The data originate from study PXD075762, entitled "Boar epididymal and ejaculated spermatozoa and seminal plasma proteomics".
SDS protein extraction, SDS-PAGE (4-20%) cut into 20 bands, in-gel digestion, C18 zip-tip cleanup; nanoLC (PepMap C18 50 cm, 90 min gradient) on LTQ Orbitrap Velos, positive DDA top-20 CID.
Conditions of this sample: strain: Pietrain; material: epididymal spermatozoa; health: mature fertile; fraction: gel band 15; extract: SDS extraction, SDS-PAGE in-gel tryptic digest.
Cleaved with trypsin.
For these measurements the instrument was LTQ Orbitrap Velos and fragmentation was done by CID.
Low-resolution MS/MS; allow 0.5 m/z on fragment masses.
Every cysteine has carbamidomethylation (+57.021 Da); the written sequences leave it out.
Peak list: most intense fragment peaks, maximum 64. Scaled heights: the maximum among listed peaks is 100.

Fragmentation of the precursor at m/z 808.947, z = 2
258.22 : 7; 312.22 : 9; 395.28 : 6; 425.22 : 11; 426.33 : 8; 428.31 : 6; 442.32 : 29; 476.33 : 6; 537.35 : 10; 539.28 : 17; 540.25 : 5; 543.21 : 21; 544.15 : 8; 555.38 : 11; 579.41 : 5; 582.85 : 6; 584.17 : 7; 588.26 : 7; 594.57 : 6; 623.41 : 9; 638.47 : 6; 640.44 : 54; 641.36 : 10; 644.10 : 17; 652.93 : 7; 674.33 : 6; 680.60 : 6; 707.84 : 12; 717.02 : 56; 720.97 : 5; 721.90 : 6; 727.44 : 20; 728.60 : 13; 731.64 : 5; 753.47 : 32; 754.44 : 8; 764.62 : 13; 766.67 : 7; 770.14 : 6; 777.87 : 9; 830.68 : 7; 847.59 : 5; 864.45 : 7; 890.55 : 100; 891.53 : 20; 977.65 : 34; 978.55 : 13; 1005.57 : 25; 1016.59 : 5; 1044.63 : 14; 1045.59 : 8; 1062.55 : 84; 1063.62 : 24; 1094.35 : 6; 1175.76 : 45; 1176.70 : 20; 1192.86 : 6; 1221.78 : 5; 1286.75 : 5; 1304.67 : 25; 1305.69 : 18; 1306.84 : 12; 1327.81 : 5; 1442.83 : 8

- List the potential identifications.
  AIKELGDHITNLHR, probability 99%

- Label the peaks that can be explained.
  y2 (312.22), y3 or b4-NH3 (425.22), b4 (442.32), b5-H2O (537.35), y4 (539.28), y4 iso1 (540.25), b5 (555.38), y10-H2O^2+ (579.41), y5-NH3 (623.41), y5 (640.44), y5 iso1 (641.36), y11-H2O^2+ (644.10), y11^2+ (652.93), y12^2+ (717.02), b13^2+ (721.90), b7 (727.44), y6 (753.47), y6 iso1 (754.44), y13-H2O^2+ (764.62), b8-NH3 (847.59), b8 (864.45), y7 (890.55), y7 iso1 (891.53), b9 (977.65), b9 iso1 (978.55), y8 (1005.57), y9-H2O (1044.63), y9 (1062.55), y9 iso1 (1063.62), y10 (1175.76), y10 iso1 (1176.70), b11 (1192.86), y11-H2O (1286.75), y11 (1304.67), b13 (1442.83)

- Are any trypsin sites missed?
  Missed after K3; count 1.

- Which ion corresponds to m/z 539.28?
  It is y4 at m/z 539.28: the last 4 residues (NLHR), charge 1+.

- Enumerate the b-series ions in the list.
  b4, b5, b7, b8, b9, b11 and b13.

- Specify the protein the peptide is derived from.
  Ferritin heavy chain (FTH1, P19130), residues 145 to 158 (other genes whose proteins hold it: 4).